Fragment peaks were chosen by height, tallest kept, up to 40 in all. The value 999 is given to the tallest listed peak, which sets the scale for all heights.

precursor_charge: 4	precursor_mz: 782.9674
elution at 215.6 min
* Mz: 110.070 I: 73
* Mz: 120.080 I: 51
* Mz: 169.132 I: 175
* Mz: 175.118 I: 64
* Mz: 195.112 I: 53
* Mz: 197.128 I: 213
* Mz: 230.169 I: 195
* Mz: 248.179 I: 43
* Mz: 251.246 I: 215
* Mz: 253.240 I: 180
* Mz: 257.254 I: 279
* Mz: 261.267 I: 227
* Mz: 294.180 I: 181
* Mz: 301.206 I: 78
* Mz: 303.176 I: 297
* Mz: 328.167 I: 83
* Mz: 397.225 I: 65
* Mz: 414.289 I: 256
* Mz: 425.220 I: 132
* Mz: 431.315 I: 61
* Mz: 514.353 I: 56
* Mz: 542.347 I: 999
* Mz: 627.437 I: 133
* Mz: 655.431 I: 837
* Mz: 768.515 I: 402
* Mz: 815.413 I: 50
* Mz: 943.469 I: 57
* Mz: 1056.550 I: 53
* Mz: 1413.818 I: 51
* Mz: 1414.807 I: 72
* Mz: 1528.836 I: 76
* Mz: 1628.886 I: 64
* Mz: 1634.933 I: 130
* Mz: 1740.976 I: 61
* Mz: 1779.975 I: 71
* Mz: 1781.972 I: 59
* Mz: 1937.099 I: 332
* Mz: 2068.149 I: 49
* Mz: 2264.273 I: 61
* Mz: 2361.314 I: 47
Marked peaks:
175.118 → y1 +R
303.176 → y2 +Q
815.413 → y6
943.469 → y7 +Q
1056.550 → y8 +I
1413.818 → y9 +K(tmt)
1528.836 → y10 +D
1740.976 → y12 +IV
1937.099 → y14 +PV
2068.149 → y15 +M
2264.273 → y17 +PV
2361.314 → y18 +P
1414.807 → y22²⁺
301.206 → b1 +(tmt)-A
414.289 → b2 +I
542.347 → b3 +Q
655.431 → b4 +I
768.515 → b5 +I
514.353 → a3
627.437 → a4
169.132 → internal PV-CO
195.112 → internal PP
197.128 → internal PV
294.180 → internal PPV
328.167 → internal PVM
425.220 → internal PPVM
110.070 → H immonium
120.080 → F immonium
230.169 → whole tag
Possible sequences:
* (tmt)-AIQIIPPVMPVIVDK(tmt)IQFHLDQR (firm, 99%)
Theoretical neutral mass: 3127.8350 Da; Bond coverage: 16 of 22; Observed mass: 3127.840 Da

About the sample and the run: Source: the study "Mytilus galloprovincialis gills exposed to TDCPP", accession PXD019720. Biological source: Mytilus galloprovincialis. The sample: run type: fraction series; material: gills; mixed conditions: control, solvent control (acetone) and TDCPP 10 µg/L at 7 and 28 days; extract: high pH reversed-phase peptide fraction; fraction: fraction 8. Protein cleavage by trypsin. Mass spectrometer used: LTQ Orbitrap Elite.